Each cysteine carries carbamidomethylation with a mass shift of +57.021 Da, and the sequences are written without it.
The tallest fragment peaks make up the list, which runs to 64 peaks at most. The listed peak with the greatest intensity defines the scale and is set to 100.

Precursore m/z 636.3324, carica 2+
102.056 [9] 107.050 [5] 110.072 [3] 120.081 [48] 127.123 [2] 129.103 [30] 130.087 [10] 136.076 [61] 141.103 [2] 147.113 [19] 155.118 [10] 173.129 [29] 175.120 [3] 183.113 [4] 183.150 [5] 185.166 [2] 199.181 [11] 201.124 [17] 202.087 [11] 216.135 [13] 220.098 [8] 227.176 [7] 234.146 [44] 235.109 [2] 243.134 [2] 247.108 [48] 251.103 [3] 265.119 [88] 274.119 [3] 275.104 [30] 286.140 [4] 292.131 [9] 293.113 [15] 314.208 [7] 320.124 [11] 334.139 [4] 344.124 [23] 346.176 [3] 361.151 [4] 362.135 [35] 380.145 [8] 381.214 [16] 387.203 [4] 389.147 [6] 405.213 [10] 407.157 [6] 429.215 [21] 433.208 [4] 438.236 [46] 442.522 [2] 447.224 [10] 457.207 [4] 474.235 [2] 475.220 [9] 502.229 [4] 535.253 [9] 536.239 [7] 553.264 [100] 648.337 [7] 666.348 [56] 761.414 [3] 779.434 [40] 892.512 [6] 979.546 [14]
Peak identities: 147.113 (y1 +K), 234.146 (y2 +S), 381.214 (y3 +F), 438.236 (y4 +G), 553.264 (y5 +N[Deamidated]), 666.348 (y6 +L), 779.434 (y7 +I), 892.512 (y8 +I), 979.546 (y9 +S), 293.113 (b2 +EY), 380.145 (b3 +S), 129.103 (y1-H2O), 130.087 (y1-NH3), 216.135 (y2-H2O), 535.253 (y5-H2O), 536.239 (y5-NH3), 648.337 (y6-H2O), 761.414 (y7-H2O), 275.104 (b2-H2O), 362.135 (b3-H2O), 475.220 (b4-H2O), 102.056 (a1), 265.119 (a2), 173.129 (internal-SI-CO), 183.113 (internal-SI-H2O), 199.181 (internal-II-CO), 201.124 (internal-SI), 227.176 (internal-II), 235.109 (internal-FS), 251.103 (internal-YS), 274.119 (internal-GFS-H2O), 286.140 (internal-LN[Deamidated]G), 292.131 (internal-GFS), 314.208 (internal-SII), 320.124 (internal-N[Deamidated]GF), 407.157 (internal-N[Deamidated]GFS), 433.208 (internal-LN[Deamidated]GF), 120.081 (immonium F), 136.076 (immonium Y)
Hits:
- EYSIILN[Deamidated]GFSK, 0.99
PTMs: deamidation on N7; Formula: C59H90N12O19; Precursor error: +4.5 ppm; Explained intensity: 81%; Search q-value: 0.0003; Measured neutral mass: 1270.650 Da; Order not shown by the fragments: E1-Y2

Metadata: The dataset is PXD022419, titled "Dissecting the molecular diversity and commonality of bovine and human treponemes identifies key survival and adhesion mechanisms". The digesting enzyme was trypsin. The experiment used Q Exactive as its mass spectrometer.